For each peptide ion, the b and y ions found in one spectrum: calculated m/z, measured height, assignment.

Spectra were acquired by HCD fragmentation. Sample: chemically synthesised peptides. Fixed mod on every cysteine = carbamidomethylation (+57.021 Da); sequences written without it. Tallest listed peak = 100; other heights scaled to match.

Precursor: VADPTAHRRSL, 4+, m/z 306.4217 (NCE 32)
110.071: 8 = immonium H
132.102: 2 = y1
171.113: 24 = b2
266.172: 1 = y4²⁺
286.140: 18 = b3
313.182: 14 = y8³⁺
334.701: 9 = y5²⁺
370.220: 45 = y6²⁺
375.235: 7 = y3
420.744: 79 = y7²⁺
469.270: 100 = y8²⁺
526.783: 5 = y9²⁺
531.336: 1 = y4

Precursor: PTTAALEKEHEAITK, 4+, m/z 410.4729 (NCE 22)
147.113: 21 = y1
199.108: 16 = b2
248.160: 26 = y2
281.166: 6 = y5²⁺
300.155: 6 = b3
360.189: 27 = b10³⁺
361.245: 18 = y3
362.193: 8 = y9³⁺
371.193: 18 = b4
399.887: 21 = y10³⁺
403.203: 48 = b11³⁺
423.566: 18 = y11³⁺
426.882: 27 = b12³⁺
432.282: 31 = y4
442.230: 49 = b5
447.245: 7 = y12³⁺
464.577: 10 = b13³⁺
478.264: 31 = y8²⁺
480.928: 70 = y13³⁺
498.260: 7 = b14³⁺
514.611: 100 = y14³⁺
539.780: 31 = b10²⁺
542.785: 70 = y9²⁺
555.314: 9 = b6
561.324: 23 = y5
599.327: 38 = y10²⁺
634.846: 34 = y11²⁺
639.820: 14 = b12²⁺
670.364: 63 = y12²⁺
696.362: 6 = b13²⁺
720.888: 8 = y13²⁺

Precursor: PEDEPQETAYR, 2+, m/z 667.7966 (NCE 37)
175.119: 12 = y1
227.103: 24 = b2
338.182: 3 = y2
342.130: 46 = b3
409.219: 5 = y3
432.714: 4 = y7²⁺
471.172: 9 = b4
510.267: 17 = y4
568.225: 1 = b5
639.310: 10 = y5
696.284: 1 = b6
767.368: 10 = y6
864.421: 100 = y7
993.464: 22 = y8
1108.491: 33 = y9
1237.533: 23 = y10

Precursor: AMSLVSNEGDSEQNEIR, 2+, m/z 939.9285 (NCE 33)
175.119: 17 = y1
203.085: 22 = b2
288.203: 18 = y2
290.117: 47 = b3
403.201: 19 = b4
417.246: 6 = y3
502.269: 7 = b5
531.289: 12 = y4
589.301: 1 = b6
659.347: 16 = y5
689.297: 1 = y12²⁺
703.344: 1 = b7
738.832: 1 = y13²⁺
788.390: 8 = y6
832.387: 2 = b8
875.422: 37 = y7
990.449: 11 = y8
1047.470: 55 = y9
1176.513: 23 = y10
1290.556: 27 = y11
1377.588: 100 = y12
1476.656: 27 = y13
1589.740: 2 = y14
1676.772: 3 = y15